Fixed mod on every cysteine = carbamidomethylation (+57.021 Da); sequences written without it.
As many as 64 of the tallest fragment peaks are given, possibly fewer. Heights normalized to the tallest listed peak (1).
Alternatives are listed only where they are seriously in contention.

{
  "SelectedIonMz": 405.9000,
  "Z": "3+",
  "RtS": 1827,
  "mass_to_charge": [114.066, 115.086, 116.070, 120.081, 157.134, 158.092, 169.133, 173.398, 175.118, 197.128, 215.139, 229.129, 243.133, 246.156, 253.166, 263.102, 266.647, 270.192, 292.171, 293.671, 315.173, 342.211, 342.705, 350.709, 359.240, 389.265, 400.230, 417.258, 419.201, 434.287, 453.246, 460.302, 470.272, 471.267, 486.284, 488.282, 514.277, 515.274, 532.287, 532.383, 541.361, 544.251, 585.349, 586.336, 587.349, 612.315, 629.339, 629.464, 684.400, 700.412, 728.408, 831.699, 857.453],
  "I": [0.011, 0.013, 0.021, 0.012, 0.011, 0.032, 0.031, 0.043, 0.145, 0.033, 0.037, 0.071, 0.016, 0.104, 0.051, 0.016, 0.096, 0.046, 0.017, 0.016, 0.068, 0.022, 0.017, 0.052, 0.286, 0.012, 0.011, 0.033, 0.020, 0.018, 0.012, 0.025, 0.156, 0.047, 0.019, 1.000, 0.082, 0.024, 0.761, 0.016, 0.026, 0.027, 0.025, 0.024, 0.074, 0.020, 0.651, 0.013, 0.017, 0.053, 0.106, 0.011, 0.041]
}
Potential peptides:
  LRFDPVELAR - firm, 99%
Mods: none
Calculated mass: 1214.6772 Da
Explained intensity: 90%
Bonds covered: 8 of 9
Source protein: Heat-inducible transcription repressor HrcA (hrcA, A0A0D8FRV1)
Protein's organism: Ferrimicrobium acidiphilum
Peptide ends: one end was not made by the enzyme
Annotated peaks: 175.118 y1, 246.156 y2, 359.240 y3, 488.282 y4, 587.349 y5, 684.400 y6, 342.705 y6²⁺, 270.192 b2, 417.258 b3, 532.287 b4, 266.647 b4²⁺, 629.339 b5, 315.173 b5²⁺, 728.408 b6, 857.453 b7, 158.092 y1-NH3, 229.129 y2-NH3, 342.211 y3-NH3, 470.272 y4-H2O, 253.166 b2-NH3, 514.277 b4-H2O, 612.315 b5-NH3, 389.265 a3, 700.412 a6, 169.133 internal PV-CO, 197.128 internal PV, 215.139 internal EL-CO, 243.133 internal EL, 263.102 internal FD, 419.201 internal RFD, 120.081 imm. F

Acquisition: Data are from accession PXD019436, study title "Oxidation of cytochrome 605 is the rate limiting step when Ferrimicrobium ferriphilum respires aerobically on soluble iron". The sample originates from Ferrimicrobium acidiphilum DSM 19497. Conditions of this sample: run type: fraction series; strain: DSM 19497; material: cells; fraction: basic reverse phase fraction 11. Digestion: trypsin. The instrument in this experiment was Orbitrap Fusion; ions were fragmented by HCD.